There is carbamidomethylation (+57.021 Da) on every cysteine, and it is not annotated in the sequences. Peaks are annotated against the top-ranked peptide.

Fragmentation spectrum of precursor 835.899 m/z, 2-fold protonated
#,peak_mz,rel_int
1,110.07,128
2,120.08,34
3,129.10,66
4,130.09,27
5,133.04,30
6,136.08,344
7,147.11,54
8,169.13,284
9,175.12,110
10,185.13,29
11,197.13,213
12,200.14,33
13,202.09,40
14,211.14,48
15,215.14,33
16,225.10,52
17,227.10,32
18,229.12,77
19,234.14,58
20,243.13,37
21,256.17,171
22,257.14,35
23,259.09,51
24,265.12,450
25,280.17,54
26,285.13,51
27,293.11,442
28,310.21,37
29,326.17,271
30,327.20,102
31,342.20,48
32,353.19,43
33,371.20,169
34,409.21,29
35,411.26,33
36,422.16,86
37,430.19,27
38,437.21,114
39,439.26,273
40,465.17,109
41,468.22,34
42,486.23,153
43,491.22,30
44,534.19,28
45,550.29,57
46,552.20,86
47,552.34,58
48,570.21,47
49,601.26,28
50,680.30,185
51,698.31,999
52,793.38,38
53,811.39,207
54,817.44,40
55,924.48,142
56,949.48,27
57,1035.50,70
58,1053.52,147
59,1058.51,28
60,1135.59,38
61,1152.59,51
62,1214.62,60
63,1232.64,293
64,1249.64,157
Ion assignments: imm(H) (110.07) | y1-H2O (129.10) | y1-NH3 (130.09) | imm(Y) (136.08) | y1 (147.11) | int. PV-CO (169.13) | int. PV (197.13) | int. IP (211.14) | int. EL-CO (215.14) | int. HS (225.10) | int. EP (227.10) | int. VE (229.12) | y2 (234.14) | int. EL (243.13) | int. EE (259.09) | a2 (265.12) | b2 (293.11) | int. EPV (326.17) | int. VEL (342.20) | y3-H2O (353.19) | y3 (371.20) | b3 (422.16) | int. PVEL (439.26) | int. PDDH (465.17) | y4-H2O (468.22) | y4 (486.23) | int. PDDHS (552.20) | int. PVELI (552.34) | y5 (601.26) | y6-H2O (680.30) | y6 (698.31) | y7-H2O (793.38) | y7 (811.39) | y8 (924.48) | y9-H2O (1035.50) | y9 (1053.52) | y10 (1152.59) | y11 (1249.64)
Sequence: YEEPVELIPDDHSK
Estimated probability: 0.99
Modifications: none
Formula: C74H111N17O27
Intensity explained: 78%
Cleavages seen: 12 of 13
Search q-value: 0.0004
Order not shown by the fragments: Y1-E2

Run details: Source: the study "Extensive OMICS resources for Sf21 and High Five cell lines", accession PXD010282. Organisms in this study: Spodoptera frugiperda and Trichoplusia ni. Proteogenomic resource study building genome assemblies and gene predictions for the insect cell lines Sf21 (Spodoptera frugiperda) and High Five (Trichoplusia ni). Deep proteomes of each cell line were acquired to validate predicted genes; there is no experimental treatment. The digestion used trypsin. Fragment m/z values are singly charged equivalents where a charge could be assigned, and as recorded otherwise.